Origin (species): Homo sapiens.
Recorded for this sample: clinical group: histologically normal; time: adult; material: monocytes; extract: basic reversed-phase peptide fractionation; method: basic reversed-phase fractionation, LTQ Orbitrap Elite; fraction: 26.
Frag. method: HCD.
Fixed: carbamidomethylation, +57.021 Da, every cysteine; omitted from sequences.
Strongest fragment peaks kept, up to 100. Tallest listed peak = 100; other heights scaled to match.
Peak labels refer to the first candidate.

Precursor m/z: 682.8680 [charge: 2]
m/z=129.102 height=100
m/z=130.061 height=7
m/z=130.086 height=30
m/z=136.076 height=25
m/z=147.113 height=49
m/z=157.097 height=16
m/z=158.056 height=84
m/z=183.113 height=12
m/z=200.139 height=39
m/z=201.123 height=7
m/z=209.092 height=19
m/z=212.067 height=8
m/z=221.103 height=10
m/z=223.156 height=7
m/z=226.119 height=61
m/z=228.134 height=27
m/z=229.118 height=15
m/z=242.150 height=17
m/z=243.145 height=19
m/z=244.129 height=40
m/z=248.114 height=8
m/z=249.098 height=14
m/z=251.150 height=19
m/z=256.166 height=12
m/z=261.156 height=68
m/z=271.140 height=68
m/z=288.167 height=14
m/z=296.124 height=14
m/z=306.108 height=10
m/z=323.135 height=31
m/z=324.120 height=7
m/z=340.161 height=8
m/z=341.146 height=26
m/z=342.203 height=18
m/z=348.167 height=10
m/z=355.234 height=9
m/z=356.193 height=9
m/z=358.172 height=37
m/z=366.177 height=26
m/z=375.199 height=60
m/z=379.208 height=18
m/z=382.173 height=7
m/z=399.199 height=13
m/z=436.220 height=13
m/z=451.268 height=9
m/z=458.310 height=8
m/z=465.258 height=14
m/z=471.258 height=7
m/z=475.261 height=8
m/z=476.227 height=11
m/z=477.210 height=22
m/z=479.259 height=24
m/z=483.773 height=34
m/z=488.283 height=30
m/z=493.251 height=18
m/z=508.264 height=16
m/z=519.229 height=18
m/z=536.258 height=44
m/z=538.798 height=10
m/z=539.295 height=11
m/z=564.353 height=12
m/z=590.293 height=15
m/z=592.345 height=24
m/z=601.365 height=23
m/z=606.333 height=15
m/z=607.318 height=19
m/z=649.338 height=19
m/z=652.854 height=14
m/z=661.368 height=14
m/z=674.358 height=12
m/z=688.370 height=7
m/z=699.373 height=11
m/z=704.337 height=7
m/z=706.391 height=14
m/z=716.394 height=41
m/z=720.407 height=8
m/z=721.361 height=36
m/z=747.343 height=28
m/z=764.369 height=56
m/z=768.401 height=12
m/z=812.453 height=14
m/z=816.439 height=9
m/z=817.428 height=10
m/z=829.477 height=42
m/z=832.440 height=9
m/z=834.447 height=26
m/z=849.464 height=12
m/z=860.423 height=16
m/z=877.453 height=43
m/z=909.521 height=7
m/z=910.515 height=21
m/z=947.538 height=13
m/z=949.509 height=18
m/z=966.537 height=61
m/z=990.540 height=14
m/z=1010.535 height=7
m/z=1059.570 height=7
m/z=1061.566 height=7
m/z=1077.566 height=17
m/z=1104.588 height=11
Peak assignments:
- y(1), 147.113
- y(2), 261.156
- y(3), 375.199
- y(4), 488.283
- y(5), 601.365
- y(6), 716.394
- y(7), 829.477
- y(8), 966.537
- y(8)++, 483.773
- b(1), 158.056
- b(2), 271.140
- b(3), 399.199
- b(4), 536.258
- b(5), 649.338
- b(6), 764.369
- b(7), 877.453
- b(8), 990.540
- b(9), 1104.588
- y(1)-H2O, 129.102
- y(1)-NH3, 130.086
- y(2)-NH3, 244.129
- y(3)-NH3, 358.172
- y(4)-NH3, 471.258
- y(6)-NH3, 699.373
- y(7)-NH3, 812.453
- y(8)-NH3, 949.509
- y(8)-NH3++, 475.261
- y(9)-NH3, 1077.566
- y(9)-H2O++, 538.798
- b(3)-NH3, 382.173
- b(4)-NH3, 519.229
- b(6)-NH3, 747.343
- b(7)-NH3, 860.423
- a(1), 130.061
- a(2), 243.145
- a(4), 508.264
- precursor-NH3++, 674.358
- int. LN-CO, 200.139
- int. LD-CO, 201.123
- int. HL-CO, 223.156
- int. LN, 228.134
- int. LD, 229.118
- int. LQ, 242.150
- int. HL, 251.150
- int. LDL, 342.203
- int. HLD, 366.177
- int. LQH, 379.208
- int. HLDL, 479.259
- y(9)-H2O++ iso1, 539.295
Likeliest peptide: (+43.01)-NLQHLDLLNNK, probability 0.99
Mods: carbamylation on the N-terminus
Chemical formula: C58H97N19O19
Error: +0.5 ppm
Matched intensity: 65%
Cleavages seen: 10 of 10
Protein's organism: Homo sapiens
Measured neutral mass: 1363.721 Da